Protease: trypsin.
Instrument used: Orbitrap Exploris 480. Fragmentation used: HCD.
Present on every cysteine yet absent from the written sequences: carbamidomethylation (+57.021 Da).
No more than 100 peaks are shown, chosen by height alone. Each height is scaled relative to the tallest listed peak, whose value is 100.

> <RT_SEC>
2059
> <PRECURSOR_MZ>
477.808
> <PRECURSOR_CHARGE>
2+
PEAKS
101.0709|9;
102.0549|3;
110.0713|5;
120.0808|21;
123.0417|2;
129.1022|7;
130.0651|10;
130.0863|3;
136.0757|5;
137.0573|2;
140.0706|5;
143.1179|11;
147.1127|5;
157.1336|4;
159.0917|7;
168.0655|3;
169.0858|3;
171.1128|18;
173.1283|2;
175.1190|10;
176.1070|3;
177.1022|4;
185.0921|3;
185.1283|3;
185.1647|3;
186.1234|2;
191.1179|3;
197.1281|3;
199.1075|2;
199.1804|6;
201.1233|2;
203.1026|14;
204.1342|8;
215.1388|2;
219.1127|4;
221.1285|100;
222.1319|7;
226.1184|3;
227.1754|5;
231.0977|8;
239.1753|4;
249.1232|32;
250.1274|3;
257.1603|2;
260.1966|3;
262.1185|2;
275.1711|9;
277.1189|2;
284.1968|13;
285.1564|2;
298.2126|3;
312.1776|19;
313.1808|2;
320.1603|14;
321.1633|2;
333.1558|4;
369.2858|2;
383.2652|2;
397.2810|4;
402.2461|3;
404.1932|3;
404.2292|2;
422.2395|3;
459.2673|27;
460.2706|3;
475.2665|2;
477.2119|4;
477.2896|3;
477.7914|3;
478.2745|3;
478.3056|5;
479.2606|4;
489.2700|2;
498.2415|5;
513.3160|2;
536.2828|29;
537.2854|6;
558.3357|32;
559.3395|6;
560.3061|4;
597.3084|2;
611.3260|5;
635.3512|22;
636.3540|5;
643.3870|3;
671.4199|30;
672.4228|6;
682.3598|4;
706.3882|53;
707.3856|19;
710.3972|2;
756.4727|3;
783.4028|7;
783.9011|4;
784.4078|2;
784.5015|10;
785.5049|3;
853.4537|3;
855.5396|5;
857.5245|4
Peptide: VAILVGGAVR (almost certain, 99%)
Mods: none | Formula: C43H79N13O11 | Calculated mass: 953.6022 Da | Matched intensity: 24% | Backbone bonds with an ion: 7 of 9 | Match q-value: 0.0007 | Observed mass: 953.601 Da | Order not fixed by the main ion series: G7-V9
Identified fragments: 143.12 a2 | 171.11 b2 | 175.12 y1 | 257.16 y2-NH3 | 284.20 b3 | 285.16 internal VGGA | 298.21 internal AIL | 369.29 a4 | 383.27 internal ILVG | 397.28 b4 | 402.25 y4 | 459.27 y5 | 460.27 y5 13C | 558.34 y6 | 559.34 y6 13C | 671.42 y7 | 672.42 y7 13C | 784.50 y8 | 785.50 y8 13C | 855.54 y9
Probably co-isolated: TFAVGGFAGK, charge 2, m/z 477.76; its peaks: 147.11 y1 | 204.13 y2 | 249.12 b2 | 275.17 y3 | 320.16 b3 | 422.24 y4 | 479.26 y5 | 536.28 y6 | 635.35 y7 | 706.39 y8 | 853.45 y9